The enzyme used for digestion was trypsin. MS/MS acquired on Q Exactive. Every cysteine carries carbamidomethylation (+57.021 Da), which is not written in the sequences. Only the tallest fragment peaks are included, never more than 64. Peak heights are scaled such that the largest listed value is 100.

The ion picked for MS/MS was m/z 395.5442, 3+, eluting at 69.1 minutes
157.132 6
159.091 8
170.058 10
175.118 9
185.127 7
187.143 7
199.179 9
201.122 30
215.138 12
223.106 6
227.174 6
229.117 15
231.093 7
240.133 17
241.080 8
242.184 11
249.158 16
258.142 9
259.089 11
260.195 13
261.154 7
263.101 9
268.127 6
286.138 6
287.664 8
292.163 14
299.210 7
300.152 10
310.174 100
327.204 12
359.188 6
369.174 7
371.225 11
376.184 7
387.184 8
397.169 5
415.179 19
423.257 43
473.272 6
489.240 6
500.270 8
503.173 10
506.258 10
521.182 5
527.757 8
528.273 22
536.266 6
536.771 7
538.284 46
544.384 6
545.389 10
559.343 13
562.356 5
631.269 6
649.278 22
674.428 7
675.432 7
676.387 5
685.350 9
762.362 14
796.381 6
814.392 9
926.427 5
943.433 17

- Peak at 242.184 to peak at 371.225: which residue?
  A difference of 129.041 is observed; it matches glutamate (E), residue mass 129.043.

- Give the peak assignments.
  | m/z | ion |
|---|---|
| 310.174 | y2 |
| 423.257 | y3 |
| 538.284 | y4 |
| 685.350 | y5 |
| 814.392 | y6 |
| 943.433 | y7 |
| 536.266 | y8++ |
| 242.184 | b2 |
| 371.225 | b3 |
| 500.270 | b4 |
| 762.362 | b6 |
| 292.163 | y2-H2O |
| 796.381 | y6-H2O |
| 527.757 | y8-NH3++ |
| 369.174 | internal-KEE-H2O |
| 376.184 | internal-FDL |
| 387.184 | internal-KEE |
| 521.182 | internal-EEFD |
| 536.771 | y8++ 13C |

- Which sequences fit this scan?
  IKEEFDLYK 0.99

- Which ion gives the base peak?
  Assignment for m/z 310.174: y2, i.e. the last 2 residues (YK), charge 1+.

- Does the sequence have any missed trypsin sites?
  The sequence shows 1: after K2.

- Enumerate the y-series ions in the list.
  y2, y3, y4, y5, y6, y7 and y8.